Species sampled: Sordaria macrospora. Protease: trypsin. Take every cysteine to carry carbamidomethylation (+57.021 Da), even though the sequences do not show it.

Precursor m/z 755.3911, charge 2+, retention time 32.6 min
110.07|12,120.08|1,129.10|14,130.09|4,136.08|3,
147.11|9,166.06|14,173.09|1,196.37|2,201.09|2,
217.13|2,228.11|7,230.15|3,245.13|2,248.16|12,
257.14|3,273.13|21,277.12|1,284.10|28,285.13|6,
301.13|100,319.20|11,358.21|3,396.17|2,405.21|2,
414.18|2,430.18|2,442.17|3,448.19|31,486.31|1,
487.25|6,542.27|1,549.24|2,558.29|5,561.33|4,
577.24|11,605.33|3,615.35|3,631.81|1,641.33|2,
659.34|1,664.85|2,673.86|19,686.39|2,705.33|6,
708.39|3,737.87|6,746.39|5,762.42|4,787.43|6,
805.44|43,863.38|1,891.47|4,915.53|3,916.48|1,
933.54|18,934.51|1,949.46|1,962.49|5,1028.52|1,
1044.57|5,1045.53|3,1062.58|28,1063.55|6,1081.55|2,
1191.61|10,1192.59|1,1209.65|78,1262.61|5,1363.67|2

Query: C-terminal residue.
It is lysine (K).

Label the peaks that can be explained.
imm(F) = 120.08, y1-H2O = 129.10, y1-NH3 = 130.09, imm(Y) = 136.08, y1 = 147.11, int. AT = 173.09, int. EA = 201.09, int. PF-CO = 217.13, y2-H2O = 230.15, int. PF = 245.13, y2 = 248.16, int. HF-CO = 257.14, a2 = 273.13, int. FE = 277.12, int. HF = 285.13, b2 = 301.13, y3 = 319.20, int. PFL = 358.21, int. HFE-H2O = 396.17, int. FEK = 405.21, int. HFE = 414.18, b3-H2O = 430.18, b3 = 448.19, int. KPFL = 486.31, int. PFLE = 487.25, int. HFEK = 542.27, a4 = 549.24, int. PFLEA = 558.29, y5 = 561.33, b4 = 577.24, y10++ = 605.33, b10++ = 631.81, int. PFLEAT = 659.34, y11-H2O++ = 664.85, y11++ = 673.86, b5 = 705.33, y6 = 708.39, p-H2O++ = 746.39, y7-H2O = 787.43, y7 = 805.44, y8-H2O = 915.53, y8 = 933.54, b7 = 949.46, y9-H2O = 1044.57, y9 = 1062.58, y10 = 1209.65, b10 = 1262.61, b11 = 1363.67

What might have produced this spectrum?
YHFEKPFLEATK - very high

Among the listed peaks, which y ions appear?
y1, y2, y3, y5, y6, y7, y8, y9, y10 and y11.

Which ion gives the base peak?
Peak at m/z 301.13, assigned b2: the first 2 residues (YH), charge 1+.